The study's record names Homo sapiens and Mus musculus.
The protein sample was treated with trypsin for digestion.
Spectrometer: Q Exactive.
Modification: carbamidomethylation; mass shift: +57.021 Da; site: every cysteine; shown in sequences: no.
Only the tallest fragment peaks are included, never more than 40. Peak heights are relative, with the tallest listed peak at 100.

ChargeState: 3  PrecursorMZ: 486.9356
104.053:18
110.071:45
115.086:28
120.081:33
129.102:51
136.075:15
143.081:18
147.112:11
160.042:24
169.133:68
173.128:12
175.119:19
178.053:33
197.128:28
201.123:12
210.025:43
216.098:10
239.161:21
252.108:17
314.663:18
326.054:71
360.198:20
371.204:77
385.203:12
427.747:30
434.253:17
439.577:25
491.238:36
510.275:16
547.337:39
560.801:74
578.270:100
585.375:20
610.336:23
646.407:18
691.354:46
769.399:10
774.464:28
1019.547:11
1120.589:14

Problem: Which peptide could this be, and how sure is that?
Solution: AAPVTGGMGAVLMRK - confident, 99%

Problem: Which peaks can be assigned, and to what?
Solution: 147.112 -> y1 | 434.253 -> y3 | 547.337 -> y4 | 646.407 -> y5 | 774.464 -> y7 | 1019.547 -> y10 | 510.275 -> y10²⁺ | 1120.589 -> y11 | 560.801 -> y11²⁺ | 610.336 -> y12²⁺ | 439.577 -> y13³⁺ | 143.081 -> b2 | 129.102 -> y1-H2O | 115.086 -> a2 | 216.098 -> internal TGG | 104.053 -> Imm-M
Probable co-eluting peptide: HNKEFLLSMANR (3+), giving 175.119 -> y1 | 252.108 -> b2 | 360.198 -> y3 | 491.238 -> y4 | 578.270 -> y5 | 691.354 -> y6 | 769.399 -> b6